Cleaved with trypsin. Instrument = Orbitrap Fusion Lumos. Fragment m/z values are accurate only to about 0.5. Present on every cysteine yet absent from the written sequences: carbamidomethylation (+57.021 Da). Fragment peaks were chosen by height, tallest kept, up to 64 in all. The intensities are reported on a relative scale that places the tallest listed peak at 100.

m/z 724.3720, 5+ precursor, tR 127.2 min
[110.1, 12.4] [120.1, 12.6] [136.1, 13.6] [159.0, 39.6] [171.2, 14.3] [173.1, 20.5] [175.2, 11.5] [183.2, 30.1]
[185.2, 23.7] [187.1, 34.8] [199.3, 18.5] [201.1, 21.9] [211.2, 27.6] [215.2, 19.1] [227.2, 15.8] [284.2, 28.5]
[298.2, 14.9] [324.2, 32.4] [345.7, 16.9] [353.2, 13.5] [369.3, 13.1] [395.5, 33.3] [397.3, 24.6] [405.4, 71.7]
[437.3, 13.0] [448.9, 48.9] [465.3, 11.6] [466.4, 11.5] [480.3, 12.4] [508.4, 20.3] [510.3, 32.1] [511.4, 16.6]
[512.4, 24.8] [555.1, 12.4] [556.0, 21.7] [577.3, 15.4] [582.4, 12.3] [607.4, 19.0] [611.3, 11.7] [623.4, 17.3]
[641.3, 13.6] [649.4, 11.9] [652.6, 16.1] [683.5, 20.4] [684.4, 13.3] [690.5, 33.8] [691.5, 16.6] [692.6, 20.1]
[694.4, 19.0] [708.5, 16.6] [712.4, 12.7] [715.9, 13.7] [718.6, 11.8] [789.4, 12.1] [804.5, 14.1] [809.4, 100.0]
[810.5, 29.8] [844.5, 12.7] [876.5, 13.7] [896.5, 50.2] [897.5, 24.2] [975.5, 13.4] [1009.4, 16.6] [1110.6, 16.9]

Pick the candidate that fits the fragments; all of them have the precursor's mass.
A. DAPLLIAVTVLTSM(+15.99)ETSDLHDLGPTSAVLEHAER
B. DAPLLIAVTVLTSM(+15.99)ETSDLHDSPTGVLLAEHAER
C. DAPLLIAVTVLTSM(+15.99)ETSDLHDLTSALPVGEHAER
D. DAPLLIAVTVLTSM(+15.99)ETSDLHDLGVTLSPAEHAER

D; DAPLLIAVTVLTSM(+15.99)ETSDLHDLGVTLSPAEHAER. b and y ions matched: 16 for A, 17 for B, 16 for C and 24 for D.

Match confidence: confident
Explained peaks: 175.2 y1 +R, 512.4 y4 +HAE, 641.3 y5 +E, 712.4 y6 +A, 809.4 y7 +P, 405.4 y7²⁺, 896.5 y8 +S, 448.9 y8²⁺, 1009.4 y9 +L, 1110.6 y10 +T, 556.0 y10²⁺, 690.5 y13²⁺ +LGV, 187.1 b2 +DA, 284.2 b3 +P, 397.3 b4 +L, 510.3 b5 +L, 623.4 b6 +I, 694.4 b7 +A, 159.0 a2, 369.3 a4, 975.5 b10-H2O or y27³⁺, 110.1 imm. H, 810.5 y7+i, 897.5 y8+i